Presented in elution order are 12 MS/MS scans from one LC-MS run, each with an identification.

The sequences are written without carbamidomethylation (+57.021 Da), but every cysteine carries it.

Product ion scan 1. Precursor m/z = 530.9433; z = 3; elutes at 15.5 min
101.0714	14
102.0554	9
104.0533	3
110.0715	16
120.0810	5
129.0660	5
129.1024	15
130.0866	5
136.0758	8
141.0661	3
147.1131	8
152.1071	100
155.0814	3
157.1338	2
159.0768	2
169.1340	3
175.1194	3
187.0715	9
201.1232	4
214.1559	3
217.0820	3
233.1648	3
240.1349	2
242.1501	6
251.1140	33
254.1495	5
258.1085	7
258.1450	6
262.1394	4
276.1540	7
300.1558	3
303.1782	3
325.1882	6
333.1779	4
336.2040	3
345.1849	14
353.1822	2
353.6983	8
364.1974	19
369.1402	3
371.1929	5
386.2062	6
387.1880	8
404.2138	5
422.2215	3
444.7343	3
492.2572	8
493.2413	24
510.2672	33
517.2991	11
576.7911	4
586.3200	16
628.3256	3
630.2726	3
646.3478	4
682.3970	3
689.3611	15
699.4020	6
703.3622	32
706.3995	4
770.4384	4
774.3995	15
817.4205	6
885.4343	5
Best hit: (ac)-AHIEK(cr)QAGELQEK (confidence 0.99)
Modifications: acetylation on the N-terminus and crotonylation on K5; Bond coverage: 10 of 12; From protein: Small ribosomal subunit protein uS5 (rpsE, P0A7W3); Residues the ladder does not order: A1-H2, G8-E9
Assignments: 147.1131 (y1), 276.1540 (y2), 404.2138 (y3), 517.2991 (y4), 703.3622 (y6), 774.3995 (y7), 251.1140 (b2), 364.1974 (b3), 493.2413 (b4), 689.3611 (b5), 345.1849 (b5++), 817.4205 (b6), 444.7343 (b7++), 129.1024 (y1-H2O), 130.0866 (y1-NH3), 258.1450 (y2-H2O), 386.2062 (y3-H2O), 387.1880 (y3-NH3), 628.3256 (y5-H2O), 885.4343 (y8-NH3), 336.2040 (a3), 129.0660 (AG internal), 159.0768 (GE-CO internal), 187.0715 (GE internal), 214.1559 (LQ-CO internal), 242.1501 (LQ internal), 258.1085 (QE internal), 300.1558 (GEL internal), 325.1882 (K(cr)Q internal), 353.1822 (ELQ-H2O internal), 371.1929 (ELQ internal), 101.0714 (imm(Q)), 102.0554 (imm(E)), 110.0715 (imm(H))

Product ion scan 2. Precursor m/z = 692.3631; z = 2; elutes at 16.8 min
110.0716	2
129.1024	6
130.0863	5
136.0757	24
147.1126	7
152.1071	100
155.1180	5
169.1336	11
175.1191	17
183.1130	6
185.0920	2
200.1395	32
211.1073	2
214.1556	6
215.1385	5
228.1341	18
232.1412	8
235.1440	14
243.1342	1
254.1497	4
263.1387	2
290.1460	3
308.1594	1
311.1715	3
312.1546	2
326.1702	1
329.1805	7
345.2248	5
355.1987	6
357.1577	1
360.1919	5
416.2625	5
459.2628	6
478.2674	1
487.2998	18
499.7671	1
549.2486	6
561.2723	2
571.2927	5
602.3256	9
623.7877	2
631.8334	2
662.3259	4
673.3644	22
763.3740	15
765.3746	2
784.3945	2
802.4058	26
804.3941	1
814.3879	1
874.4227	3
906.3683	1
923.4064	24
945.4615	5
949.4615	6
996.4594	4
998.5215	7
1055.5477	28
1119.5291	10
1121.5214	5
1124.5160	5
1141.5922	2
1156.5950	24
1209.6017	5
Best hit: NLTGK(cr)EADAALGR (confidence 0.99)
Modifications: crotonylation on K5; Bond coverage: 11 of 12; From protein: Serine hydroxymethyltransferase (glyA, Q8XA55); Residues the ladder does not order: N1-L2
Assignments: 175.1191 (y1), 232.1412 (y2), 345.2248 (y3), 416.2625 (y4), 487.2998 (y5), 602.3256 (y6), 673.3644 (y7), 802.4058 (y8), 998.5215 (y9), 499.7671 (y9++), 1055.5477 (y10), 1156.5950 (y11), 228.1341 (b2), 329.1805 (b3), 1209.6017 (b12), 784.3945 (y8-H2O), 211.1073 (b2-NH3), 311.1715 (b3-H2O), 312.1546 (b3-NH3), 765.3746 (b7-NH3), 200.1395 (a2), 215.1385 (LT internal), 254.1497 (GK(cr) internal), 308.1594 (K(cr)E-H2O internal), 326.1702 (K(cr)E internal), 355.1987 (TGK(cr) internal)

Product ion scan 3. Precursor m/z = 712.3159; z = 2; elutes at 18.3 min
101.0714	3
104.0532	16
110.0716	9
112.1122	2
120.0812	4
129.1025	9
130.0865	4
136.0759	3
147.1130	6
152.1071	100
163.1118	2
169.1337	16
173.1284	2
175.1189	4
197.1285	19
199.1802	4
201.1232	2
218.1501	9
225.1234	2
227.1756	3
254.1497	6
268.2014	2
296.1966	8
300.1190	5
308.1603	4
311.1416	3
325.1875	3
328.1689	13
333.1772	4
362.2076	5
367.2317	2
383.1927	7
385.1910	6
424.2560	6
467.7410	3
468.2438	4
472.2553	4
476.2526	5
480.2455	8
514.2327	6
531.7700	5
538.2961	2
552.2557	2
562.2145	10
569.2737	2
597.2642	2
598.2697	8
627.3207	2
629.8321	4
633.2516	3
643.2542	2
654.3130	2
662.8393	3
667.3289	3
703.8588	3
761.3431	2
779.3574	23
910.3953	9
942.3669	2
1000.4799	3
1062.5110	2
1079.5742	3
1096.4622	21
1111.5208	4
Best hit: MK(cr)GEMPSDFDAK (confidence 0.99)
Modifications: crotonylation on K2; Bond coverage: 8 of 11; From protein: Transketolase 1 (tktA, P27302); Residues the ladder does not order: M1-K2, P6-D8
Assignments: 147.1130 (y1), 218.1501 (y2), 333.1772 (y3), 480.2455 (y4), 779.3574 (y7), 910.3953 (y8), 1096.4622 (y10), 328.1689 (b2), 385.1910 (b3), 514.2327 (b4), 129.1025 (y1-H2O), 130.0865 (y1-NH3), 201.1232 (y2-NH3), 761.3431 (y7-H2O), 311.1416 (b2-NH3), 300.1190 (PSD internal), 383.1927 (K(cr)GE internal), 562.2145 (PSDFD internal), 633.2516 (PSDFDA internal), 104.0532 (imm(M)), 120.0812 (imm(F))

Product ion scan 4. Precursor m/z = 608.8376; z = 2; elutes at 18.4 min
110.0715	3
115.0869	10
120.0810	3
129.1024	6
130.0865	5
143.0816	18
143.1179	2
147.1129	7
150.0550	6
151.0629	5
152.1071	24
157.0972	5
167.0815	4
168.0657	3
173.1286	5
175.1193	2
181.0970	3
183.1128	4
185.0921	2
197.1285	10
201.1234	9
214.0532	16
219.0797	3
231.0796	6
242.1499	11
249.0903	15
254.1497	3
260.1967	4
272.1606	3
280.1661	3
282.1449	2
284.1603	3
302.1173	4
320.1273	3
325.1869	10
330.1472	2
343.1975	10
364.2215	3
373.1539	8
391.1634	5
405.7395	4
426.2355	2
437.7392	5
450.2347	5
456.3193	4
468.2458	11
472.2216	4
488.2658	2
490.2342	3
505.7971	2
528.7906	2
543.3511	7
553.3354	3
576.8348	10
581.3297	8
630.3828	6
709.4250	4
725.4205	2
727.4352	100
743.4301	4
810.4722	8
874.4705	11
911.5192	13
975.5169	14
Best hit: AAVTM(ox)PSSK(cr)LK (confidence 0.90)
Modifications: oxidation on M5 and crotonylation on K9; Bond coverage: 9 of 10; From protein: Small ribosomal subunit protein uS8 (rpsH, P0A7W9); Residues the ladder does not order: none
Assignments: 147.1129 (y1), 260.1967 (y2), 456.3193 (y3), 543.3511 (y4), 630.3828 (y5), 727.4352 (y6), 364.2215 (y6++), 874.4705 (y7), 437.7392 (y7++), 975.5169 (y8), 488.2658 (y8++), 143.0816 (b2), 242.1499 (b3), 343.1975 (b4), 490.2342 (b5), 129.1024 (y1-H2O), 130.0865 (y1-NH3), 709.4250 (y6-H2O), 810.4722 (y7-CH4SO), 405.7395 (y7-CH4SO++), 911.5192 (y8-CH4SO), 528.7906 (y9-H2O++), 325.1869 (b4-H2O), 426.2355 (b5-CH4SO), 472.2216 (b5-H2O), 115.0869 (a2), 576.8348 (precursor-CH4SO++), 157.0972 (PS-CO internal), 167.0815 (PS-H2O internal), 173.1286 (VT-CO internal), 183.1128 (VT-H2O internal), 185.0921 (PS internal), 201.1234 (VT internal), 231.0796 (TM(ox)-H2O internal), 249.0903 (TM(ox) internal), 254.1497 (AVT-H2O internal), 272.1606 (AVT internal), 284.1603 (SK(cr) internal), 468.2458 (PSSK(cr) internal), 581.3297 (PSSK(cr)L internal)

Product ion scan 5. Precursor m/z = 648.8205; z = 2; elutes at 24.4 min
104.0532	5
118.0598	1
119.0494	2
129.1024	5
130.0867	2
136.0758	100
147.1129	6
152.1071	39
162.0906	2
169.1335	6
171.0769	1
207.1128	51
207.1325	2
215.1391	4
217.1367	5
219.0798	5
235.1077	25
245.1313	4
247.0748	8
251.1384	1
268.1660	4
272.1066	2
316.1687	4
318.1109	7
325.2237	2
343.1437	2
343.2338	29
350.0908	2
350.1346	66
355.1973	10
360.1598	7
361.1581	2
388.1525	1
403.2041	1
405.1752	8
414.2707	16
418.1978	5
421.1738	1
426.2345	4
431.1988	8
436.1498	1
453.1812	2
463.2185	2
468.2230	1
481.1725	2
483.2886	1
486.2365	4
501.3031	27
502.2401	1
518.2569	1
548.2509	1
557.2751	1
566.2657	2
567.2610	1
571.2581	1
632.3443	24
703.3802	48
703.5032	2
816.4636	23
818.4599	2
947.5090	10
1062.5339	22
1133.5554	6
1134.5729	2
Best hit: YADMLAMSAK(cr)K (confidence 0.99)
Modifications: crotonylation on K10; Bond coverage: 9 of 10; From protein: Tryptophanase (tnaA, Q8XB34); Residues the ladder does not order: Y1-A2
Assignments: 147.1129 (y1), 343.2338 (y2), 414.2707 (y3), 501.3031 (y4), 632.3443 (y5), 703.3802 (y6), 816.4636 (y7), 947.5090 (y8), 1062.5339 (y9), 235.1077 (b2), 350.1346 (b3), 481.1725 (b4), 129.1024 (y1-H2O), 130.0867 (y1-NH3), 325.2237 (y2-H2O), 483.2886 (y4-H2O), 207.1128 (a2), 453.1812 (a4), 217.1367 (ML-CO internal), 219.0798 (MS internal), 245.1313 (ML internal), 247.0748 (DM internal), 268.1660 (AK(cr) internal), 316.1687 (MLA internal), 318.1109 (ADM internal), 355.1973 (SAK(cr) internal), 360.1598 (DML internal), 403.2041 (LAMS internal), 431.1988 (ADML internal), 486.2365 (MSAK(cr) internal), 104.0532 (imm(M)), 136.0758 (imm(Y))

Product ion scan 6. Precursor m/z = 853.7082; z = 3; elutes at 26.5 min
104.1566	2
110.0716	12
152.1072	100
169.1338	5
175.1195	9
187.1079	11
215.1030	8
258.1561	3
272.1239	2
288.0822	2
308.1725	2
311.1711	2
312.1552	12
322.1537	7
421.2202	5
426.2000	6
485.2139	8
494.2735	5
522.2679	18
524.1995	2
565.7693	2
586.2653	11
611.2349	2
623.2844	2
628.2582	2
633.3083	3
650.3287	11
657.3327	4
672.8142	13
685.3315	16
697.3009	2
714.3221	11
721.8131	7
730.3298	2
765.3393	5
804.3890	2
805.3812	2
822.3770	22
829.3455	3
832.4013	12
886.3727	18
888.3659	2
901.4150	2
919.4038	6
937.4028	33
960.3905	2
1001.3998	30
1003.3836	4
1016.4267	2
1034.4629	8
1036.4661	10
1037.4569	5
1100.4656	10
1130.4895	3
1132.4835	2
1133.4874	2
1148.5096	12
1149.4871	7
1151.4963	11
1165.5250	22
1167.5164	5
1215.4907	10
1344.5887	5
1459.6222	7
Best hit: VDGLHYFSDNK(cr)DVDGDQTYM(ox)R (confidence 0.99)
Modifications: crotonylation on K11 and oxidation on M20; Bond coverage: 17 of 20; From protein: Outer membrane porin C (ompC, P06996); Residues the ladder does not order: V1-D2, L4-H5, S8-D9
Assignments: 175.1195 (y1), 322.1537 (y2), 485.2139 (y3), 586.2653 (y4), 714.3221 (y5), 829.3455 (y6), 886.3727 (y7), 1001.3998 (y8), 1100.4656 (y9), 1215.4907 (y10), 215.1030 (b2), 272.1239 (b3), 522.2679 (b5), 685.3315 (b6), 832.4013 (b7), 1034.4629 (b9), 1148.5096 (b10), 672.8142 (b11++), 730.3298 (b12++), 258.1561 (y2-CH4SO), 421.2202 (y3-CH4SO), 650.3287 (y5-CH4SO), 697.3009 (y5-NH3), 822.3770 (y7-CH4SO), 937.4028 (y8-CH4SO), 1036.4661 (y9-CH4SO), 1151.4963 (y10-CH4SO), 901.4150 (b8-H2O), 1130.4895 (b10-H2O), 721.8131 (b12-NH3++), 187.1079 (a2), 494.2735 (a5), 657.3327 (a6), 288.0822 (DGD internal), 308.1725 (GLH internal), 311.1711 (NK(cr) internal), 312.1552 (K(cr)D internal), 426.2000 (DNK(cr) internal), 110.0716 (imm(H))

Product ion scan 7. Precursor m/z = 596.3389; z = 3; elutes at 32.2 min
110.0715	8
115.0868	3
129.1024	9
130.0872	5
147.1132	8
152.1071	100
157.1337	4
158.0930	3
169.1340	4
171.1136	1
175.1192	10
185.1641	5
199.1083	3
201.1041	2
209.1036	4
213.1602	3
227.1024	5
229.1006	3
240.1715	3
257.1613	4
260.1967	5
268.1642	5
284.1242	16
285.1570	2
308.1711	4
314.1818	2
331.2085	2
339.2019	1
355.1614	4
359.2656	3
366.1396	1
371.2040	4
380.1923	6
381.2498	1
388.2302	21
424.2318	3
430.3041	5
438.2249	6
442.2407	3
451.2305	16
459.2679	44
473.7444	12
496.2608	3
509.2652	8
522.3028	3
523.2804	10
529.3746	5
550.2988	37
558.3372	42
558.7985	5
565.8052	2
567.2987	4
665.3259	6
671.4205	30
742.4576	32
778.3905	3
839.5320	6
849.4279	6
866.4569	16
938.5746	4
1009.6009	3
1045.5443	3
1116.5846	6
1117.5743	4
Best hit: LEHAVPMAK(cr)ALVAGGVR (confidence 0.99)
Modifications: crotonylation on K9; Bond coverage: 12 of 16; From protein: KHG/KDPG aldolase (eda, P0A957); Residues the ladder does not order: L1-H3, P6-M7, G15-V16
Assignments: 175.1192 (y1), 331.2085 (y3), 388.2302 (y4), 459.2679 (y5), 558.3372 (y6), 671.4205 (y7), 742.4576 (y8), 938.5746 (y9), 380.1923 (b3), 451.2305 (b4), 550.2988 (b5), 778.3905 (b7), 849.4279 (b8), 1045.5443 (b9), 523.2804 (b9++), 1116.5846 (b10), 558.7985 (b10++), 158.0930 (y1-NH3), 257.1613 (y2-NH3), 314.1818 (y3-NH3), 371.2040 (y4-NH3), 442.2407 (y5-NH3), 522.3028 (a5), 171.1136 (AV internal), 185.1641 (LV-CO internal), 201.1041 (PM-CO internal), 209.1036 (HA internal), 213.1602 (LV internal), 229.1006 (PM internal), 240.1715 (AK(cr)-CO internal), 268.1642 (AK(cr) internal), 285.1570 (VAGG internal), 308.1711 (HAV internal), 339.2019 (AK(cr)A internal), 381.2498 (K(cr)AL internal), 496.2608 (PMAK(cr) internal), 567.2987 (PMAK(cr)A internal), 110.0715 (imm(H))

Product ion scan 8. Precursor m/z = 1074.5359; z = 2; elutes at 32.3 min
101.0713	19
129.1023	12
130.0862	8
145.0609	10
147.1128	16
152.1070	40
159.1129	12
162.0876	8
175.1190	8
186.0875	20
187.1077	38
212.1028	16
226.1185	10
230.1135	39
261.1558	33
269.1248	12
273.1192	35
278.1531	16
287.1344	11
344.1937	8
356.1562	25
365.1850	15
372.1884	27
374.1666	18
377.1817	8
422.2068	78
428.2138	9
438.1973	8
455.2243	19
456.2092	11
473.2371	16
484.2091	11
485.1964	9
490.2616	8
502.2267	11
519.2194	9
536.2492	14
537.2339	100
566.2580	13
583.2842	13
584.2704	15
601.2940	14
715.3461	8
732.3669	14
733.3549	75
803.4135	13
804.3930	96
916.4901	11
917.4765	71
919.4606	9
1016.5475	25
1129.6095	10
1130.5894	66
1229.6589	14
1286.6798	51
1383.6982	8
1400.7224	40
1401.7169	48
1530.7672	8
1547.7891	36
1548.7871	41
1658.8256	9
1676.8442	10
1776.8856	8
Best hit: VSGQTQFNGVNVLAK(cr)DGSMK (confidence 0.90)
Modifications: crotonylation on K15; Bond coverage: 17 of 19; From protein: Flagellin (AU473_20745, A0AAN1AK28); Residues the ladder does not order: V1-S2, G3-Q4
Assignments: 147.1128 (y1), 278.1531 (y2), 365.1850 (y3), 422.2068 (y4), 537.2339 (y5), 733.3549 (y6), 804.3930 (y7), 917.4765 (y8), 1016.5475 (y9), 1130.5894 (y10), 1229.6589 (y11), 1286.6798 (y12), 1400.7224 (y13), 1547.7891 (y14), 1776.8856 (y16), 187.1077 (b2), 372.1884 (b4), 473.2371 (b5), 601.2940 (b6), 129.1023 (y1-H2O), 130.0862 (y1-NH3), 519.2194 (y5-H2O), 715.3461 (y6-H2O), 1383.6982 (y13-NH3), 1530.7672 (y14-NH3), 1658.8256 (y15-NH3), 226.1185 (b3-H2O), 455.2243 (b5-H2O), 456.2092 (b5-NH3), 583.2842 (b6-H2O), 584.2704 (b6-NH3), 159.1129 (a2), 344.1937 (a4), 145.0609 (SG internal), 186.0875 (GQ internal), 212.1028 (QT-H2O internal), 230.1135 (QT internal), 269.1248 (GQT-H2O internal), 273.1192 (SGQ internal), 287.1344 (GQT internal), 374.1666 (SGQT internal), 377.1817 (TQF internal), 101.0713 (imm(Q)), 1401.7169 (y13 isotope), 1548.7871 (y14 isotope)

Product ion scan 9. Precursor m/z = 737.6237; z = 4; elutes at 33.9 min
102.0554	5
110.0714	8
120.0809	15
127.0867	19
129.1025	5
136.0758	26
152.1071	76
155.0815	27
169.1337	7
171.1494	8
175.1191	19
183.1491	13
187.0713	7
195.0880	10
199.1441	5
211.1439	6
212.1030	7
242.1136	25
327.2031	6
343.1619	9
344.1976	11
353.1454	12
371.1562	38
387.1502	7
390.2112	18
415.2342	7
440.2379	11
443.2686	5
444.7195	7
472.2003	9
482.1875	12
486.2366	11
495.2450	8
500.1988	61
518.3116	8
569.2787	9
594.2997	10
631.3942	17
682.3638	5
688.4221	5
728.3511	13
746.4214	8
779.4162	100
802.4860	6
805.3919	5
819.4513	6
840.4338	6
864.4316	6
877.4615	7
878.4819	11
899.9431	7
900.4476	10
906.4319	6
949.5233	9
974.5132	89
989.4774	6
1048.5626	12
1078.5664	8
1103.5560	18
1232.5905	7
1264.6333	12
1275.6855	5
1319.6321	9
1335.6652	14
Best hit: GHATLGGPNTTYVFK(cr)AGEEAVPLEAGHR (confidence 0.99)
Modifications: crotonylation on K15; Bond coverage: 13 of 27; From protein: Peptidase E (pepE, P0A7C7); Residues the ladder does not order: G1-H2, A3-G7, P8-N9, T10-K15, G17-E18, A25-H27
Assignments: 175.1191 (y1), 440.2379 (y4), 569.2787 (y5), 682.3638 (y6), 779.4162 (y7), 390.2112 (y7++), 878.4819 (y8), 949.5233 (y9), 1078.5664 (y10), 1264.6333 (y12), 1335.6652 (y13), 195.0880 (b2), 594.2997 (b7), 805.3919 (b9), 444.7195 (b10-H2O++), 989.4774 (b11-H2O), 495.2450 (b11-H2O++), 212.1030 (GGP internal), 387.1502 (AGEE internal), 415.2342 (FK(cr)A internal), 443.2686 (VFK(cr) internal), 102.0554 (imm(E)), 110.0714 (imm(H)), 120.0809 (imm(F)), 136.0758 (imm(Y))

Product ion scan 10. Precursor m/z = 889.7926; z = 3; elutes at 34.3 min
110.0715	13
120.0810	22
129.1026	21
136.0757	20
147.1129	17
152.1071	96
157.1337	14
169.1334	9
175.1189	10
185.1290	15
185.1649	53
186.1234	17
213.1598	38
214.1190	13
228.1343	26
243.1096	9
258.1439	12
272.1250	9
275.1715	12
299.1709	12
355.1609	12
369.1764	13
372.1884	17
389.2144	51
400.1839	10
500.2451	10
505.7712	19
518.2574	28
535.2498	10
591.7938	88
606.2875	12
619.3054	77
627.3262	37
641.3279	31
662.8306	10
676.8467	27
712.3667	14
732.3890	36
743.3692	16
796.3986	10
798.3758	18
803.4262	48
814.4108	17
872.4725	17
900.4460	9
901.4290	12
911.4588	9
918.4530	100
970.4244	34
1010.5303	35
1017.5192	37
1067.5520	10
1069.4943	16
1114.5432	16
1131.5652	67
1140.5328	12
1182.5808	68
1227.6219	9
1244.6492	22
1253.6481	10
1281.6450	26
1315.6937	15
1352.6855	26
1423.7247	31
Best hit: LVYEHTAK(cr)GDVAALNVDALTENQK (confidence 0.99)
Modifications: crotonylation on K8; Bond coverage: 19 of 23; From protein: Leucine--tRNA ligase (leuS, P07813); Residues the ladder does not order: L1-V2, Y3-T6
Assignments: 147.1129 (y1), 275.1715 (y2), 389.2144 (y3), 518.2574 (y4), 619.3054 (y5), 732.3890 (y6), 803.4262 (y7), 918.4530 (y8), 1017.5192 (y9), 1131.5652 (y10), 1244.6492 (y11), 1315.6937 (y12), 213.1598 (b2), 743.3692 (b6), 372.1884 (b6++), 814.4108 (b7), 1010.5303 (b8), 505.7712 (b8++), 1067.5520 (b9), 1182.5808 (b10), 591.7938 (b10++), 1281.6450 (b11), 641.3279 (b11++), 1352.6855 (b12), 676.8467 (b12++), 1423.7247 (b13), 712.3667 (b13++), 129.1026 (y1-H2O), 258.1439 (y2-NH3), 500.2451 (y4-H2O), 900.4460 (y8-H2O), 901.4290 (y8-NH3), 1114.5432 (y10-NH3), 1227.6219 (y11-NH3), 796.3986 (b7-H2O), 185.1649 (a2), 1253.6481 (a11), 157.1337 (AL-CO internal), 185.1290 (AL internal), 186.1234 (NV-CO internal), 214.1190 (NV internal), 228.1343 (LN internal), 243.1096 (NQ internal), 272.1250 (GDV internal), 299.1709 (ALN internal), 369.1764 (K(cr)GD internal), 400.1839 (NVDA internal), 110.0715 (imm(H)), 136.0757 (imm(Y))

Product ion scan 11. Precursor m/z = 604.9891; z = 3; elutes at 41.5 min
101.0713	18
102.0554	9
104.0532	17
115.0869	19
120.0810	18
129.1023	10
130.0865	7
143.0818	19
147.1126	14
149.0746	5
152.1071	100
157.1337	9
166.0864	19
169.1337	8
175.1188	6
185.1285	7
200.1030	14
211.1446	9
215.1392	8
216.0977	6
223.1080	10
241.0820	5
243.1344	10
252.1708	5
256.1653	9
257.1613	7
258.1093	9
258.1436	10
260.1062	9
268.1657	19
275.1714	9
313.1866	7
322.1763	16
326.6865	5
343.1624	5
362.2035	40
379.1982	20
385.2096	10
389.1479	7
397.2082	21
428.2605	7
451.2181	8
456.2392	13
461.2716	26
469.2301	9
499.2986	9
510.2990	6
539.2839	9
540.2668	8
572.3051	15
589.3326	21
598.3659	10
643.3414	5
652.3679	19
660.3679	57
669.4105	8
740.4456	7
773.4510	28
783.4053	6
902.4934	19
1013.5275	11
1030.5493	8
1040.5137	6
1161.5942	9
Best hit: AAIEAK(cr)MQELAQVSQK (confidence 0.99)
Modifications: crotonylation on K6; Bond coverage: 13 of 15; From protein: Chaperone protein DnaK (dnaK, P0A6Z0); Residues the ladder does not order: A5-K6
Assignments: 147.1126 (y1), 275.1714 (y2), 362.2035 (y3), 461.2716 (y4), 589.3326 (y5), 660.3679 (y6), 773.4510 (y7), 902.4934 (y8), 1030.5493 (y9), 1161.5942 (y10), 143.0818 (b2), 256.1653 (b3), 385.2096 (b4), 652.3679 (b6), 326.6865 (b6++), 783.4053 (b7), 1040.5137 (b9), 129.1023 (y1-H2O), 130.0865 (y1-NH3), 257.1613 (y2-H2O), 258.1436 (y2-NH3), 572.3051 (y5-NH3), 643.3414 (y6-NH3), 322.1763 (y6-NH3++), 1013.5275 (y9-NH3), 115.0869 (a2), 157.1337 (AI-CO internal), 185.1285 (AI internal), 200.1030 (AQ internal), 215.1392 (IE-CO internal), 216.0977 (SQ internal), 243.1344 (IE internal), 258.1093 (QE internal), 260.1062 (MQ internal), 268.1657 (AK(cr) internal), 313.1866 (LAQ internal), 379.1982 (EAK(cr)-H2O internal), 389.1479 (MQE internal), 397.2082 (EAK(cr) internal), 101.0713 (imm(Q)), 102.0554 (imm(E)), 104.0532 (imm(M))

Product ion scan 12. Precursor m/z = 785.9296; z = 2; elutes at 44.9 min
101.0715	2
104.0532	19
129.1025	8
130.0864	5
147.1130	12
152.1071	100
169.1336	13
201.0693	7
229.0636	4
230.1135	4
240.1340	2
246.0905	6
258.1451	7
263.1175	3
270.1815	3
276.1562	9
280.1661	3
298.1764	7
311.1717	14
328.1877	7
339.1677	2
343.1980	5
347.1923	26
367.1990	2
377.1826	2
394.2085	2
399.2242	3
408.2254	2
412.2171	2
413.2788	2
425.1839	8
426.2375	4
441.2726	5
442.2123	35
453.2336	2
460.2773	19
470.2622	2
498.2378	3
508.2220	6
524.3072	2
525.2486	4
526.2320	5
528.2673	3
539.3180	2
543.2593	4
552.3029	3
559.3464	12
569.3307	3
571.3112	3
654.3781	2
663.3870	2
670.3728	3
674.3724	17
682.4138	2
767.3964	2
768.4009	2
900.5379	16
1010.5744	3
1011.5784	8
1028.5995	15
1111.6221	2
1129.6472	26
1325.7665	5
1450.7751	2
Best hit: MNK(cr)TQLIDVIAEK (confidence 0.99)
Modifications: crotonylation on K3; Bond coverage: 10 of 12; From protein: DNA-binding protein HU-alpha (hupA, P0ACF2); Residues the ladder does not order: M1-N2
Assignments: 147.1130 (y1), 276.1562 (y2), 347.1923 (y3), 460.2773 (y4), 559.3464 (y5), 674.3724 (y6), 900.5379 (y8), 1028.5995 (y9), 1129.6472 (y10), 1325.7665 (y11), 663.3870 (y11++), 246.0905 (b2), 442.2123 (b3), 543.2593 (b4), 129.1025 (y1-H2O), 130.0864 (y1-NH3), 258.1451 (y2-H2O), 1011.5784 (y9-NH3), 654.3781 (y11-H2O++), 229.0636 (b2-NH3), 425.1839 (b3-NH3), 525.2486 (b4-H2O), 526.2320 (b4-NH3), 230.1135 (TQ internal), 270.1815 (K(cr)T-CO internal), 280.1661 (K(cr)T-H2O internal), 298.1764 (K(cr)T internal), 311.1717 (NK(cr) internal), 328.1877 (IDV internal), 343.1980 (TQL internal), 394.2085 (NK(cr)T-H2O internal), 399.2242 (DVIA internal), 408.2254 (K(cr)TQ-H2O internal), 412.2171 (NK(cr)T internal), 426.2375 (K(cr)TQ internal), 441.2726 (LIDV internal), 470.2622 (QLID internal), 539.3180 (K(cr)TQL internal), 101.0715 (imm(Q)), 104.0532 (imm(M))

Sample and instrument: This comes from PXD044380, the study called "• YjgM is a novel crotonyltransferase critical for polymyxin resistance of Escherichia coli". Sample organism: Escherichia coli. Sample conditions: material: whole-cell protein; genotype: wild type; extract: crotonyl-lysine peptide enrichment. The digestion used trypsin. Acquired on Q Exactive with HCD.